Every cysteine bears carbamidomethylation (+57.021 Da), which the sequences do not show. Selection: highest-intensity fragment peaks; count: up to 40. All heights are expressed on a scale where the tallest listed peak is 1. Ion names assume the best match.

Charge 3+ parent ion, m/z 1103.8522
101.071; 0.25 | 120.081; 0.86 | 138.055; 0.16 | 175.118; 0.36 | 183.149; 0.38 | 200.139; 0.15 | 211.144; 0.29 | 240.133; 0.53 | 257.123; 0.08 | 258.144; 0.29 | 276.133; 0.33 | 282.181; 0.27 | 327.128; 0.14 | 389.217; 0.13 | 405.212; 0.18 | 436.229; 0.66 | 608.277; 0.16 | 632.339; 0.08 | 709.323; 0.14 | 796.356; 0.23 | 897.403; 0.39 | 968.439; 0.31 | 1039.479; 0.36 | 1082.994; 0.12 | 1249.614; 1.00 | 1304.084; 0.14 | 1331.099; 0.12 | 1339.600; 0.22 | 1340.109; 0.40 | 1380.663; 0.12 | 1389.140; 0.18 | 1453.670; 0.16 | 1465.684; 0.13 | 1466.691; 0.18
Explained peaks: y1 +R at 175.118, y3 +FN at 436.229, y4^2 +D at 276.133, y5 +G at 608.277, y6 +T at 709.323, y7 +S at 796.356, y8 +T at 897.403, y9 +A at 968.439, y10 +A at 1039.479, y12 +PL at 1249.614, y14 +SE at 1465.684, y23^2 at 1304.084, y24^2 +A at 1339.600, y25^2 +V at 1389.140, b3 +GSL at 258.144, b4 +F at 405.212, b6 +QV at 632.339, y24-NH3^2 at 1331.099, b3-H2O at 240.133, int PL-CO at 183.149, int PL at 211.144, int QQ at 257.123, int PLA at 282.181, int LFQ at 389.217, imm Q at 101.071, imm F at 120.081, y24^2 isotope at 1340.109, y14 isotope at 1466.691
Candidate sequences: {"GSLFQVASLQDCFLQQSEPLAATSTGDFNR with a sodium ion in place of a proton (+21.982 Da) (unlocalised)": 0.90}
From protein: Thrombospondin-4 (THBS4, F7E0P3)
Protein positions: 192-221
Species: Equus caballus

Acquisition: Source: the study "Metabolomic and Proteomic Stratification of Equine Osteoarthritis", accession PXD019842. Sample source (organism): Equus caballus. Sample details: material: synovial fluid; extract: ProteoMiner depleted. Proteins were subjected to digestion with trypsin. The instrument in this experiment was Q Exactive.